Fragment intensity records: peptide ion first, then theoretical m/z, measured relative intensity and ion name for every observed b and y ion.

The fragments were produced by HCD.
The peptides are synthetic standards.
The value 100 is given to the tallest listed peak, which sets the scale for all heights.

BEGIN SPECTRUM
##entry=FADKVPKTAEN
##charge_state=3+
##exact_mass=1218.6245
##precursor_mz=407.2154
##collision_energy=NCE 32
m/z           Relative %    annotation
133.061       100           y1
219.113       31            b2
262.103       5             y2
281.155       4             b5²⁺
330.172       8             y6²⁺
334.140       21            b3
434.188       7             y4
444.253       5             b8²⁺
462.235       19            b4
479.771       5             b9²⁺
536.785       4             y10²⁺
561.303       47            b5
658.356       4             b6
659.336       81            y6
758.404       12            y7
END SPECTRUM

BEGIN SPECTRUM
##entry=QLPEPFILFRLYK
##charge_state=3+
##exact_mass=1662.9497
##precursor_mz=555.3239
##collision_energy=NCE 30
m/z           Relative %    annotation
147.113       6             y1
242.150       12            b2
310.176       4             y2
420.261       3             y6²⁺
476.803       3             y7²⁺
550.337       2             y8²⁺
579.361       3             y4
598.863       100           y9²⁺
663.384       6             y10²⁺
711.911       48            y11²⁺
726.430       17            y5
768.453       2             y12²⁺
839.514       25            y6
952.598       15            y7
1099.666      6             y8
1196.719      24            y9
END SPECTRUM

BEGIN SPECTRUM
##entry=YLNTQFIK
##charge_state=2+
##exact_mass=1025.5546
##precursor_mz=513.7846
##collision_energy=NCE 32
m/z           Relative %    annotation
147.113       19            y1
260.197       12            y2
277.155       29            b2
391.198       3             b3
407.265       25            y3
535.324       9             y4
636.372       22            y5
750.414       100           y6
863.499       28            y7
END SPECTRUM

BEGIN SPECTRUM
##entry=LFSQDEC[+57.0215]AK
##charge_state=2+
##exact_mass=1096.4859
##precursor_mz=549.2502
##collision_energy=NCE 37
m/z           Relative %    annotation
147.113       12            y1
218.150       15            y2
261.160       25            b2
348.192       2             b3
378.181       53            y3
507.223       34            y4
622.250       46            y5
750.309       12            y6
837.341       100           y7
984.409       19            y8
END SPECTRUM

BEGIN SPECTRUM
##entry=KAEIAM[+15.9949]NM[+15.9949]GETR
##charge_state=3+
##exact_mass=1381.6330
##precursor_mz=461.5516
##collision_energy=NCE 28
m/z           Relative %    annotation
175.119       6             y1
200.139       4             b2
276.167       28            y2
305.137       6             y5²⁺
329.182       7             b3
330.673       8             b6²⁺
362.158       7             y6²⁺
387.694       10            b7²⁺
405.209       9             y3
435.676       8             y7²⁺
442.266       17            b4
461.212       16            b8²⁺
462.231       100           y4
471.194       7             y8²⁺
513.303       41            b5
527.736       2             y9²⁺
609.266       14            y5
660.339       17            b6
723.309       20            y6
774.381       24            b7
941.382       2             y8
END SPECTRUM

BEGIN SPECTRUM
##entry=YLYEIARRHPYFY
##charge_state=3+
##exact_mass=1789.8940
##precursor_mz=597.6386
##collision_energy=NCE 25
m/z           Relative %    annotation
182.081       3             y1
277.155       13            b2
329.150       3             y2
589.266       1             y4
601.825       3             b9²⁺
611.828       3             y9²⁺
676.349       10            y10²⁺
731.883       8             b11²⁺
757.881       100           y11²⁺
805.417       6             b12²⁺
814.423       20            y12²⁺
END SPECTRUM

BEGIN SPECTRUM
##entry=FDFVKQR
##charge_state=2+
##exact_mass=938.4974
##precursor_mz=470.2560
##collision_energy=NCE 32
m/z           Relative %    annotation
175.119       37            y1
263.103       59            b2
265.674       7             y4²⁺
303.178       25            y2
339.208       42            y5²⁺
396.722       37            y6²⁺
410.171       18            b3
431.272       100           y3
530.341       65            y4
677.409       86            y5
792.436       62            y6
END SPECTRUM

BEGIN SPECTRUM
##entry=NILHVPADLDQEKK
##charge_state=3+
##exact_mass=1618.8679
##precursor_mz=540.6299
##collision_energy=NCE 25
m/z           Relative %    annotation
147.113       5             y1
228.134       33            b2
266.658       5             y4²⁺
275.208       14            y2
324.172       4             y5²⁺
341.218       9             b3
380.714       36            y6²⁺
404.250       1             y3
430.735       5             b8²⁺
438.227       5             y7²⁺
478.277       10            b4
487.277       2             b9²⁺
522.272       24            y9²⁺
532.309       9             y4
544.790       3             b10²⁺
571.806       17            y10²⁺
577.346       21            b5
608.820       2             b11²⁺
640.336       46            y11²⁺
647.336       22            y5
673.341       3             b12²⁺
696.878       100           y12²⁺
745.436       3             b7
753.420       5             y13²⁺
760.420       9             y6
860.462       22            b8
875.447       8             y7
946.484       3             y8
973.547       2             b9
1043.537      43            y9
1088.573      3             b10
1142.605      7             y10
1345.675      1             b12
END SPECTRUM

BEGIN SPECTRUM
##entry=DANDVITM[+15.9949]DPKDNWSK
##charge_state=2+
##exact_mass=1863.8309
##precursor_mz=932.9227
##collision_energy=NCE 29
m/z           Relative %    annotation
147.113       5             y1
187.071       8             b2
234.145       11            y2
301.114       9             b3
416.141       59            b4
420.224       4             y3
515.210       43            b5
534.267       12            y4
619.280       8             y10²⁺
628.294       10            b6
649.294       10            y5
675.822       12            y11²⁺
725.356       12            y12²⁺
729.341       4             b7
782.869       3             y13²⁺
839.891       9             y14²⁺
874.442       100           y7
875.409       10            y15²⁺
989.469       13            y8
991.404       5             b9
1136.504      11            y9
1237.552      53            y10
1331.578      3             b12
1350.636      33            y11
1445.621      3             b13
1449.704      6             y12
1564.731      3             y13
END SPECTRUM

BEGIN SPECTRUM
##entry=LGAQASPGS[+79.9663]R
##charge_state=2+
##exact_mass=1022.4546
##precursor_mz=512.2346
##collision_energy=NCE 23
m/z           Relative %    annotation
171.113       21            b2
175.119       7             y1
242.150       27            b3
370.208       62            b4
391.663       23            y7²⁺
399.139       4             y3
427.182       35            y8²⁺
441.246       62            b5
455.693       14            y9²⁺
496.192       93            y4
528.278       43            b6
583.224       99            y5
654.261       100           y6
782.319       9             y7
853.356       8             y8
910.378       18            y9
END SPECTRUM

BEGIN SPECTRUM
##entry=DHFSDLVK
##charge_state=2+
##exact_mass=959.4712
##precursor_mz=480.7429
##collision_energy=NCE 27
m/z           Relative %    annotation
147.113       46            y1
246.181       13            y2
253.093       100           b2
359.265       18            y3
400.162       19            b3
423.229       47            y7²⁺
474.292       2             y4
487.194       5             b4
561.324       26            y5
602.221       37            b5
708.393       99            y6
715.305       49            b6
814.373       21            b7
END SPECTRUM

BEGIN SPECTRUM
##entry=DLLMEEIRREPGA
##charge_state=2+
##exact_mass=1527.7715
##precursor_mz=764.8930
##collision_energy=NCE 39
m/z           Relative %    annotation
147.076       4             y2
229.118       100           b2
244.129       29            y3
342.202       40            b3
373.172       1             y4
399.733       18            y7²⁺
464.254       14            y8²⁺
473.243       3             b4
528.775       4             y9²⁺
529.273       17            y5
578.811       10            b9²⁺
594.296       6             y10²⁺
602.285       2             b5
643.332       16            b10²⁺
650.838       7             y11²⁺
685.374       3             y6
707.380       48            y12²⁺
720.369       4             b12²⁺
731.328       2             b6
1000.513      3             b8
1056.543      4             y9
1187.584      4             y10
END SPECTRUM

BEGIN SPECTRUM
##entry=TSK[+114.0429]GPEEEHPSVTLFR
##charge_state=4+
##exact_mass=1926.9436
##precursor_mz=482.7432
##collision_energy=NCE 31
m/z           Relative %    annotation
175.119       19            y1
189.087       21            b2
244.627       3             b4²⁺
322.187       45            y2
410.240       52            y7²⁺
431.225       12            b3
435.271       44            y3
478.769       7             y8²⁺
480.909       13            y12³⁺
488.246       8             b4
536.319       43            y4
543.291       12            y9²⁺
580.629       13            y14³⁺
607.812       29            y10²⁺
609.639       5             y15³⁺
635.388       19            y5
647.289       6             b11²⁺
672.333       23            y11²⁺
720.859       38            y12²⁺
722.420       22            y6
749.370       100           y13²⁺
819.472       96            y7
956.531       7             y8
END SPECTRUM